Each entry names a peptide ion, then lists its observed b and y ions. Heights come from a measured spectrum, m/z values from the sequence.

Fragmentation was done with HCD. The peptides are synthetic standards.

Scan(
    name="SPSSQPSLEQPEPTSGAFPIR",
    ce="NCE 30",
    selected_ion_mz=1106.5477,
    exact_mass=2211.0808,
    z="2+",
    mz=[175.119, 185.092, 272.124, 359.156, 385.256, 487.215, 532.324, 671.299, 863.444, 913.426, 945.515, 1041.485, 1074.558, 1171.611, 1267.580, 1299.669, 1725.881],
    int=[20, 12, 7, 7, 20, 47, 13, 7, 26, 14, 50, 18, 13, 100, 9, 27, 55],
    label=["y1", "b2", "b3", "b4", "y3", "b5", "y4", "b7", "y16 2+", "b9", "y9", "b10", "y10", "y11", "b12", "y12", "y16"]
)

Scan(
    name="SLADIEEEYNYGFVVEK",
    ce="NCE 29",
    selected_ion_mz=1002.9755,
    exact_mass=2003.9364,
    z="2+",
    mz=[147.113, 201.123, 272.160, 276.155, 375.224, 387.187, 474.292, 500.271, 621.361, 629.314, 678.382, 758.357, 809.885, 841.445, 887.399, 955.488, 1050.463, 1118.552, 1164.505, 1247.594, 1327.569, 1376.637, 1505.679, 1618.764, 1733.791, 1804.828],
    int=[14, 100, 26, 27, 43, 95, 35, 17, 13, 8, 45, 6, 1, 26, 4, 29, 2, 38, 1, 26, 3, 31, 40, 7, 5, 3],
    label=["y1", "b2", "b3", "y2", "y3", "b4", "y4", "b5", "y5", "b6", "y6", "b7", "y13 2+", "y7", "b8", "y8", "b9", "y9", "b10", "y10", "b11", "y11", "y12", "y13", "y14", "y15"]
)

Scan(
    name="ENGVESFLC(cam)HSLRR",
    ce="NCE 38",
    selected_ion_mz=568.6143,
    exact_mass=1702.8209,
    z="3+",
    mz=[175.119, 244.093, 266.172, 301.114, 331.220, 334.701, 414.716, 444.304, 471.259, 531.336, 544.793, 588.309, 652.830, 668.395, 702.364, 730.875, 787.896, 828.426, 941.510, 1175.610, 1304.653],
    int=[47, 5, 1, 6, 1, 5, 11, 2, 14, 3, 22, 72, 100, 4, 12, 34, 5, 3, 2, 1, 2],
    label=["y1", "b2", "y4 2+", "b3", "y2", "y5 2+", "y6 2+", "y3", "y7 2+", "y4", "y8 2+", "y9 2+", "y10 2+", "y5", "y11 2+", "y12 2+", "y13 2+", "y6", "y7", "y9", "y10"]
)

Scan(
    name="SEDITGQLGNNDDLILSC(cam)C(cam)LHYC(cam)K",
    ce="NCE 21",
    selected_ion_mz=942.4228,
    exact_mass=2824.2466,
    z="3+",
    mz=[147.113, 217.082, 307.143, 332.109, 445.193, 470.207, 546.241, 564.225, 603.262, 620.767, 731.321, 844.405, 905.900, 962.921, 991.432, 1047.974, 1112.003, 1140.514, 1191.038, 1240.527, 1247.580, 1305.093],
    int=[5, 6, 3, 37, 17, 3, 20, 4, 6, 5, 13, 25, 7, 16, 100, 51, 18, 70, 84, 6, 6, 6],
    label=["y1", "b2", "y2", "b3", "b4", "y3", "b5", "y8 2+", "b6", "y9 2+", "b7", "b8", "y14 2+", "y15 2+", "y16 2+", "y17 2+", "y18 2+", "y19 2+", "y20 2+", "y9", "y21 2+", "y22 2+"]
)